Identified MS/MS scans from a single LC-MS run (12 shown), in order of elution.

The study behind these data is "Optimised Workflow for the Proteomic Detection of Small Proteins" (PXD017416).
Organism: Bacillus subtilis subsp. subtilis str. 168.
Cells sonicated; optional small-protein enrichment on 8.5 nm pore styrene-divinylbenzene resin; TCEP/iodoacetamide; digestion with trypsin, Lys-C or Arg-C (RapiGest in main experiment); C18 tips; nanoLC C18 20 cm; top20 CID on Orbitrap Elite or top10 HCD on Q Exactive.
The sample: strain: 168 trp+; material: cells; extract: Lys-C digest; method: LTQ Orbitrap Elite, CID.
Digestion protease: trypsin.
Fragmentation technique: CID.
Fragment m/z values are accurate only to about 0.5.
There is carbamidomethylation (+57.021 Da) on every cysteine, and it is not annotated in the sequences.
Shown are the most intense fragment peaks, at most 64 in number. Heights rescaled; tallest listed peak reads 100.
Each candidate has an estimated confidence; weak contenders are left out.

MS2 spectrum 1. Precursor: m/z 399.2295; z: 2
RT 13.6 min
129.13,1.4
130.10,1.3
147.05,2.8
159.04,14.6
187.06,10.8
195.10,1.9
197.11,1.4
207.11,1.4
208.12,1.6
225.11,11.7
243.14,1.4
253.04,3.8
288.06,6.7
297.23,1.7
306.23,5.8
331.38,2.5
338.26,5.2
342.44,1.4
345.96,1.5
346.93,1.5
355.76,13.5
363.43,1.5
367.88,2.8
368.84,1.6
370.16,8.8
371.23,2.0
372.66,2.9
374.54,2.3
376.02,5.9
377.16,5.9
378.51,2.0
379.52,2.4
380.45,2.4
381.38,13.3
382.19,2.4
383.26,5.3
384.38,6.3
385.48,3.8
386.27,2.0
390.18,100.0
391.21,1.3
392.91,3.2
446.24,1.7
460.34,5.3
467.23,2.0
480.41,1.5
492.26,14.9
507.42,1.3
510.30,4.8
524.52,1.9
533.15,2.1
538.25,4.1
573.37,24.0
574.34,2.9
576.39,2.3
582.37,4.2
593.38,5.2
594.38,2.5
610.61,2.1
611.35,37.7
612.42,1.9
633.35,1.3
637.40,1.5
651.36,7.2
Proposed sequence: SHIEALK, 0.99
Modified residues: none
Error: +0.2 ppm
Share of listed intensity explained: 46%
Bonds covered: 6 of 6
From protein: Aryl-phospho-beta-D-glucosidase BglA (bglA, P42973)
Fragment matches:
390.18: prec-H2O++
573.37: y5
355.76: y6++
225.11: b2
651.36: b6
460.34: y4
338.26: b3
510.30: a5
538.25: b5
574.34: y5 isotope
147.05: y1
331.38: y3
467.23: b4

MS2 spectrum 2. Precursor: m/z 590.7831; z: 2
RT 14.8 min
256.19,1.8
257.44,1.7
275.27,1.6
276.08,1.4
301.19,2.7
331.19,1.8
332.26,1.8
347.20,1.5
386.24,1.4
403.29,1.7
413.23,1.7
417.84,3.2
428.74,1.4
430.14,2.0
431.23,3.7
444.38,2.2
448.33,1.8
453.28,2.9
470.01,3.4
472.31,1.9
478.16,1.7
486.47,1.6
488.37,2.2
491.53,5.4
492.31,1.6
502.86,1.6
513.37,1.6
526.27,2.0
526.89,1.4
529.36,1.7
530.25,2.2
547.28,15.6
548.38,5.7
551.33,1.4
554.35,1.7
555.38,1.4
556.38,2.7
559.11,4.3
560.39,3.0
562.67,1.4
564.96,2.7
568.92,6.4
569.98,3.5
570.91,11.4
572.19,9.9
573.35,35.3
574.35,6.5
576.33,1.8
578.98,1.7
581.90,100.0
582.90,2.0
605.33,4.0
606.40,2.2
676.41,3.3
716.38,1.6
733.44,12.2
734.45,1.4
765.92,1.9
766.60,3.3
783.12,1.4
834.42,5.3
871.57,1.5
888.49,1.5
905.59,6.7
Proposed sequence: QFATGANSEQK, 0.99
Modified residues: none
Error: -0.3 ppm
Share of listed intensity explained: 44%
Bonds covered: 5 of 10
From protein: 5-methyltetrahydropteroyltriglutamate--homocysteine methyltransferase (metE, P80877)
Fragment matches:
581.90: prec-H2O++
733.44: y7
905.59: y9
834.42: y8
605.33: y5
431.23: b4-NH3
676.41: y6
417.84: y8++
453.28: y9++
488.37: b5-NH3
734.45: y7 isotope

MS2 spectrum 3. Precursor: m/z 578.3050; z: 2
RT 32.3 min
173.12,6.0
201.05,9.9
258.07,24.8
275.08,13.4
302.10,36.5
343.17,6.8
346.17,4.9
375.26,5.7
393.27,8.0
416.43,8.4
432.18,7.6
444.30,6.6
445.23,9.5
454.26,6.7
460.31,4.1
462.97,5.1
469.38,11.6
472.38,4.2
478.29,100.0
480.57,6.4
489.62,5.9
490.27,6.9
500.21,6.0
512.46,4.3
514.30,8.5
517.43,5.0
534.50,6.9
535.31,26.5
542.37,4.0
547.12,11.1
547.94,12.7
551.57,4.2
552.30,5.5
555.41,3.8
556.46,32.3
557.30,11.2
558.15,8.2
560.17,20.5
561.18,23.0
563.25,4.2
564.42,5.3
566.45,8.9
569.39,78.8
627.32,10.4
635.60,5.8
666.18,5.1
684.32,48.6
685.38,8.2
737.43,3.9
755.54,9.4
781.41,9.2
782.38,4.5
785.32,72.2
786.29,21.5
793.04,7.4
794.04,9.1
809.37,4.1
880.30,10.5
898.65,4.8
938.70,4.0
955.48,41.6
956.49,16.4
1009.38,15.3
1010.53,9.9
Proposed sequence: SLGLTGHDVEK, 0.99
Modified residues: none
Error: +2.0 ppm
Share of listed intensity explained: 59%
Bonds covered: 9 of 10
From protein: Arginine decarboxylase (speA, P21885)
Fragment matches:
478.29: y9++
569.39: prec-H2O++
785.32: y7
684.32: y6
955.48: y9
258.07: b3
786.29: y7 isotope
956.49: y9 isotope
1009.38: b10
469.38: y9-H2O++
880.30: b9
627.32: y5
201.05: b2
1010.53: b10 isotope
781.41: b8
685.38: y6 isotope
393.27: y7++
490.27: y4
343.17: a4
454.26: b5-H2O
444.30: a5
173.12: a2
375.26: y3
782.38: b8 isotope

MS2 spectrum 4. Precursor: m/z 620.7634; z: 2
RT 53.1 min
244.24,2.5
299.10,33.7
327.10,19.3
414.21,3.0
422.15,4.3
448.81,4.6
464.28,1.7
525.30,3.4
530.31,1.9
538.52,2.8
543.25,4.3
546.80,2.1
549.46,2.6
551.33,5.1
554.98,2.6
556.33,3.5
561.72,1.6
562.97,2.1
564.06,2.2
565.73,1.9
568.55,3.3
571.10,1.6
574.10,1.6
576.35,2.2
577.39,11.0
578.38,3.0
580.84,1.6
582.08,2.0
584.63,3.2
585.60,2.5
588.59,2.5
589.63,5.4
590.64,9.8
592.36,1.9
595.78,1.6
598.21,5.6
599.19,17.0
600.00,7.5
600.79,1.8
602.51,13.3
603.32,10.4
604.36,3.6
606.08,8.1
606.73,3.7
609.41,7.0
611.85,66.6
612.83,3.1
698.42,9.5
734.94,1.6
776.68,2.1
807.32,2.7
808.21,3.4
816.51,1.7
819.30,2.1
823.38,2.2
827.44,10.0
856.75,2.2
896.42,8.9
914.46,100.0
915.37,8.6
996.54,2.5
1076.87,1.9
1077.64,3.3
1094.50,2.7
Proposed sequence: YYSEFESGMK, 0.99
Modified residues: none
Error: +0.4 ppm
Share of listed intensity explained: 60%
Bonds covered: 7 of 9
From protein: Pyruvate carboxylase (pyc, Q9KWU4)
Fragment matches:
914.46: y8
611.85: prec-H2O++
299.10: a2
327.10: b2
827.44: y7
698.42: y6
896.42: y8-H2O
915.37: y8 isotope
551.33: y5
543.25: b4
422.15: y4
525.30: b4-H2O
1077.64: y9
414.21: b3
1094.50: b9
819.30: b6

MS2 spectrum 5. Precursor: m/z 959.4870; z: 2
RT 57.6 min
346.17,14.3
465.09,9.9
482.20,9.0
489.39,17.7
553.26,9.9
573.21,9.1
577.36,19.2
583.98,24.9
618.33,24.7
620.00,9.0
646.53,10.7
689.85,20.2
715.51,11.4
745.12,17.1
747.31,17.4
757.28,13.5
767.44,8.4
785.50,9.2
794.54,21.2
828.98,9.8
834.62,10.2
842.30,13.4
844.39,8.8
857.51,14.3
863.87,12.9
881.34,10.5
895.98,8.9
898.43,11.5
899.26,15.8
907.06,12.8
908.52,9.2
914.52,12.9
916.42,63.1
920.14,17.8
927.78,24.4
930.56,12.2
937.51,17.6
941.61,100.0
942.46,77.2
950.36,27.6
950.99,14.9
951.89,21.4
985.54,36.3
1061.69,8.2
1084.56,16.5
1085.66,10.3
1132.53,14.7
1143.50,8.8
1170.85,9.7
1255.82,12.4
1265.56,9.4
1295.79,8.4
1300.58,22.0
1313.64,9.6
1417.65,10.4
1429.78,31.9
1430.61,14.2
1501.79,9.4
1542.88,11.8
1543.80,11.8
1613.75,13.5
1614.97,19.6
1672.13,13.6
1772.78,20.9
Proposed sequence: SNNSNRLAQVSEEIAGTK, 0.99
Modified residues: none
Error: +2.2 ppm
Share of listed intensity explained: 34%
Bonds covered: 9 of 17
From protein: 4-hydroxy-3-methylbut-2-enyl diphosphate reductase (ispH, P54473)
Fragment matches:
916.42: y17++ or y9-NH3
985.54: b9
1429.78: b13
950.36: prec-H2O++
618.33: y6
1300.58: b12
489.39: y5
747.31: y7
1084.56: b10
1132.53: y11
857.51: b8
1430.61: b13 isotope
1613.75: b15
1542.88: b14
1543.80: b14 isotope
715.51: b13++
1085.66: b10 isotope
834.62: y8
1061.69: y10

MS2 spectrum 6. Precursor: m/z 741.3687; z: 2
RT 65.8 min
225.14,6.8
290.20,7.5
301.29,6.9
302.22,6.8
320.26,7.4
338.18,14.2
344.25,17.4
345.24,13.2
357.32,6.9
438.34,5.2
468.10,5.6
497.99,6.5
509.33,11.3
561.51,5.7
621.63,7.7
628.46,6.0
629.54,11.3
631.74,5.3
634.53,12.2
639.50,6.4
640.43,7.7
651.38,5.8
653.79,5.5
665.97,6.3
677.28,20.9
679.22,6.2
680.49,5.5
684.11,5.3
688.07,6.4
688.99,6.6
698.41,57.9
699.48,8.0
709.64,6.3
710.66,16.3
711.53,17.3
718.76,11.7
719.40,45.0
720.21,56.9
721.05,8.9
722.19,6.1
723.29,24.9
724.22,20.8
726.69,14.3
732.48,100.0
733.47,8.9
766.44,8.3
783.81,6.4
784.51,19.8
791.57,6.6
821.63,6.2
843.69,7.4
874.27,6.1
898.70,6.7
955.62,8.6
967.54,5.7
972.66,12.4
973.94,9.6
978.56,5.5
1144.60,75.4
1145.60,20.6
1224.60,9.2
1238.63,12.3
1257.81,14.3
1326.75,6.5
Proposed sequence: HSIPYADPEDLPK, 0.90
Modified residues: none
Error: +2.0 ppm
Share of listed intensity explained: 42%
Bonds covered: 5 of 12
From protein: Uncharacterized methyltransferase YbaJ (ybaJ, P70976)
Fragment matches:
732.48: prec-H2O++
1144.60: y10
698.41: y6
1145.60: y10 isotope
784.51: b7
1257.81: y11
338.18: b3
1238.63: b11
629.54: y11++
766.44: b7-H2O
699.48: y6 isotope
320.26: b3-H2O
357.32: y3
225.14: b2
1326.75: y12-H2O
651.38: b6-H2O
680.49: y6-H2O

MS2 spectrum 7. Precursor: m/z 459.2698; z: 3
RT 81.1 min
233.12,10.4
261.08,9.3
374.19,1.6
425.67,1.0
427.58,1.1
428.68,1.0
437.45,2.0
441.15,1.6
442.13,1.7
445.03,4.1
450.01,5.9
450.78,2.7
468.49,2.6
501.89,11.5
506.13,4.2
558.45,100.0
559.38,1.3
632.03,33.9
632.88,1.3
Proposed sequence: IFLLASVEERAK, 0.90
Modified residues: none
Error: +0.3 ppm
Share of listed intensity explained: 86%
Bonds covered: 3 of 11
From protein: Cytidylate kinase (cmk, P38493)
Fragment matches:
558.45: y10++
632.03: y11++
501.89: y9++ or b9++
233.12: a2
261.08: b2
445.03: y8++

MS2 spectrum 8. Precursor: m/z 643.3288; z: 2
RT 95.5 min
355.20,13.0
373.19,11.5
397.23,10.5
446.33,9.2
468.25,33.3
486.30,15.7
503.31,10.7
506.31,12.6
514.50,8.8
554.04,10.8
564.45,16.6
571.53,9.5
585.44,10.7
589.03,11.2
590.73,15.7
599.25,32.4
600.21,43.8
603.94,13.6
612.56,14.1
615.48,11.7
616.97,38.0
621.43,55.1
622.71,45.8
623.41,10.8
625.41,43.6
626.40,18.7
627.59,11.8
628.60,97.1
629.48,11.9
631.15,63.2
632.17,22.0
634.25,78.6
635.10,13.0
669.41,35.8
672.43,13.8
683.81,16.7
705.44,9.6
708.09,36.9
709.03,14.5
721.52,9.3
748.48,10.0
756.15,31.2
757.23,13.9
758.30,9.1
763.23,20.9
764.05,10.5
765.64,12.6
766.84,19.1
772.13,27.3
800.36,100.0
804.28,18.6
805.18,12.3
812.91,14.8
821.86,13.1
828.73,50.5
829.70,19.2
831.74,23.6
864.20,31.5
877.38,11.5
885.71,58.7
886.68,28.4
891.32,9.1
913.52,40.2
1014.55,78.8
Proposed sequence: TGITIMYMVEK, 0.99
Modified residues: none
Error: -2.1 ppm
Share of listed intensity explained: 25%
Bonds covered: 6 of 10
From protein: Methionyl-tRNA formyltransferase (fmt, P94463)
Fragment matches:
800.36: y6
1014.55: y8
634.25: prec-H2O++
913.52: y7
669.41: y5
564.45: y9++
486.30: b5
355.20: b4-H2O
506.31: y4
373.19: b4

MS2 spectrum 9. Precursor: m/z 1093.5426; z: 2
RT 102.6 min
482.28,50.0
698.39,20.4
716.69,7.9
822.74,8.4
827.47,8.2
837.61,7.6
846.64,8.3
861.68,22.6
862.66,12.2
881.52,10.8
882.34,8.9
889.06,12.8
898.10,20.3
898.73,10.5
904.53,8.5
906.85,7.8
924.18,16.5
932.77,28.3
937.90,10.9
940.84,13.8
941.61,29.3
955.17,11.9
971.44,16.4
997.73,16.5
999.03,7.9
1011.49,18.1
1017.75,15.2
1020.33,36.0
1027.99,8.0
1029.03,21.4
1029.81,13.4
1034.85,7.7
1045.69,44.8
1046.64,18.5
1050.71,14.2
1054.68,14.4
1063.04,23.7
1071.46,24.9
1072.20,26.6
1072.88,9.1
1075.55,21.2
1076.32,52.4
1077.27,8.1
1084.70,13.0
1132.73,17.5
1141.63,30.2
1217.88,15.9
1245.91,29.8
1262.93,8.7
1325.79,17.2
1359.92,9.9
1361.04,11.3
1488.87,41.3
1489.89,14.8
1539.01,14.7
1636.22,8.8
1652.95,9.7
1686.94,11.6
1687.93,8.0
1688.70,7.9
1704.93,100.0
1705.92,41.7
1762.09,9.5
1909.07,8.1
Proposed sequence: FPFAANGRALSLNETDGFMK, 0.99
Modified residues: none
Error: +3.7 ppm
Share of listed intensity explained: 56%
Bonds covered: 13 of 19
From protein: Dihydrolipoyl dehydrogenase (pdhD, P21880)
Fragment matches:
1704.93: b16
482.28: y4
1045.69: b10
1705.92: b16 isotope
1488.87: b14
1020.33: y19++
1141.63: y10
1245.91: b12
941.61: y8
861.68: b8
698.39: y6
898.10: y17++
1046.64: b10 isotope
1132.73: b11
1325.79: y12
1489.89: b14 isotope
1539.01: y14
1054.68: y9
1084.70: prec-H2O++
955.17: b18++
1686.94: b16-H2O
881.52: b17++
1359.92: b13
1652.95: y15
1762.09: b17
904.53: a9
827.47: y7
1909.07: b18

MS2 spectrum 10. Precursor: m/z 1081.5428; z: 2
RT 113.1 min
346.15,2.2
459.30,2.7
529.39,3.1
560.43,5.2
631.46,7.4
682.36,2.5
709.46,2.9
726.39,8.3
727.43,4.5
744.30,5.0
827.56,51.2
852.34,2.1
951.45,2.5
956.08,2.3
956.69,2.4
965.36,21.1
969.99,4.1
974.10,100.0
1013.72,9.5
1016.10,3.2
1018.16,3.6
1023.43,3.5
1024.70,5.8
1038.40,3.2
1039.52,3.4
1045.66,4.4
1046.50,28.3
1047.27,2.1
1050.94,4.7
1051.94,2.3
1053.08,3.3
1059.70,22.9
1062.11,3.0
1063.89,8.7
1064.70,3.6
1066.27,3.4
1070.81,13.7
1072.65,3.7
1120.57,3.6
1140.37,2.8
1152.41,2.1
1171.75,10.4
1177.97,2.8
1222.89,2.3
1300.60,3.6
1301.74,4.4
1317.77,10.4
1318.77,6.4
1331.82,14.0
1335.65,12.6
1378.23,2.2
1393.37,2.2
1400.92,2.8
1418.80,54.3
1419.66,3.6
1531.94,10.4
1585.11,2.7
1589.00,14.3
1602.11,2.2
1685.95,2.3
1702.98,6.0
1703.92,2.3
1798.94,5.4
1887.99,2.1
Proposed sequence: NTPFNGISCTGWPVATIAAGK, 0.99
Modified residues: only the fixed ones
Error: +3.9 ppm
Share of listed intensity explained: 67%
Bonds covered: 14 of 20
From protein: Dihydroorotase (pyrC, P25995)
Fragment matches:
974.10: y19++
1418.80: y14
827.56: y9
965.36: y19-H2O++
1589.00: y16
1331.82: y13
1070.81: y11
1335.65: b12
1317.77: b12-H2O
1171.75: y12
1531.94: y15
1013.72: y10
726.39: b7-H2O
1702.98: y17
1024.70: y20++
1798.94: b17-H2O
560.43: y6
1072.65: prec-H2O++
1419.66: y14 isotope
1400.92: y14-H2O
459.30: y5
1703.92: b16
1887.99: b18

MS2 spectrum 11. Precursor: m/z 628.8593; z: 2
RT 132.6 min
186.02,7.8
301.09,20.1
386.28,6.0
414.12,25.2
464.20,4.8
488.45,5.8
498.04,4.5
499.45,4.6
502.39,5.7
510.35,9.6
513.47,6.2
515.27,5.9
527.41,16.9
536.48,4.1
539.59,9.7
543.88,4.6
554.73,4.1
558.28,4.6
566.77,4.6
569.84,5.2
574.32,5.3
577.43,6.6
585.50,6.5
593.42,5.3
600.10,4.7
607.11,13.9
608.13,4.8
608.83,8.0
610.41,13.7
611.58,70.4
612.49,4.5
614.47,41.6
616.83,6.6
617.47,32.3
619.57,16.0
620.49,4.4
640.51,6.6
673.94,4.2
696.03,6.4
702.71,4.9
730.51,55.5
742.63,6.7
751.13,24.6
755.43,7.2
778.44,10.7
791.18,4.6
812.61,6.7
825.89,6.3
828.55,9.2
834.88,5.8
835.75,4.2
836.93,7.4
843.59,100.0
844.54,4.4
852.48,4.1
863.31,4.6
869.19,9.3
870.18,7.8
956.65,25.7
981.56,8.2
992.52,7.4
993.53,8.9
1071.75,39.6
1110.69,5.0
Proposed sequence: NADIILDILEK, 0.99
Modified residues: none
Error: +1.3 ppm
Share of listed intensity explained: 47%
Bonds covered: 8 of 10
From protein: Plipastatin synthase subunit E (ppsE, O31827)
Fragment matches:
843.59: y7
730.51: y6
1071.75: y9
617.47: y5
956.65: y8
414.12: b4
301.09: b3
527.41: b5
510.35: b5-NH3
981.56: b9
186.02: b2
755.43: b7
640.51: b6
386.28: a4
502.39: y4
1110.69: b10
844.54: y7 isotope
536.48: y9++

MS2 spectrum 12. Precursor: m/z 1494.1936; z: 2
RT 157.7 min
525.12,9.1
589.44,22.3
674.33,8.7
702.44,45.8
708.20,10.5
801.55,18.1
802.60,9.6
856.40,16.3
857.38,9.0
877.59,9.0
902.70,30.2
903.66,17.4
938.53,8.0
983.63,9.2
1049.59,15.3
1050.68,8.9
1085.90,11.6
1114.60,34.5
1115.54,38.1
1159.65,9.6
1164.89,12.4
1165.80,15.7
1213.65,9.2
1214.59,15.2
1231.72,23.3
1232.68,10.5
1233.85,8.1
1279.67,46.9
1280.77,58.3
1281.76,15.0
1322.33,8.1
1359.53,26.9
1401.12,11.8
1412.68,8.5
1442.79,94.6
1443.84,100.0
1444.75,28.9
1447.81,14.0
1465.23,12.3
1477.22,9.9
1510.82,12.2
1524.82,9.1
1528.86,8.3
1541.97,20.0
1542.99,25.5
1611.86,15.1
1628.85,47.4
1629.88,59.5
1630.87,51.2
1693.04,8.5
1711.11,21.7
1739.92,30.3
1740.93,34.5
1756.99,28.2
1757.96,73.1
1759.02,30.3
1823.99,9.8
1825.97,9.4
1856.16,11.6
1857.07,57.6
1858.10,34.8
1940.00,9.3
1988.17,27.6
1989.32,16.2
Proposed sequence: EAAGNETAEQMVQSVYDDFTVIAEELK, 0.90
Modified residues: none
Error: -0.9 ppm
Share of listed intensity explained: 57%
Bonds covered: 12 of 26
From protein: General stress protein 20U (dps, P80879)
Fragment matches:
1443.84: y12 isotope
1442.79: y12
1629.88: y14 isotope
1628.85: y14
1279.67: y11
702.44: y6
1115.54: b11-NH3
1114.60: b11-H2O
1740.93: y15-NH3 isotope
1739.92: y15-NH3
902.70: y8
1756.99: y15
1359.53: b13
1231.72: b12
589.44: y5
1541.97: y13
801.55: y7
903.66: y8 isotope
856.40: b9-NH3
1049.59: y9
1214.59: b12-NH3
1611.86: y14-NH3
1164.89: y10
1856.16: y16
1232.68: b12 isotope
1823.99: b17
802.60: y7 isotope
1213.65: b12-H2O
1524.82: y13-NH3
857.38: b9-NH3 isotope
1050.68: y9 isotope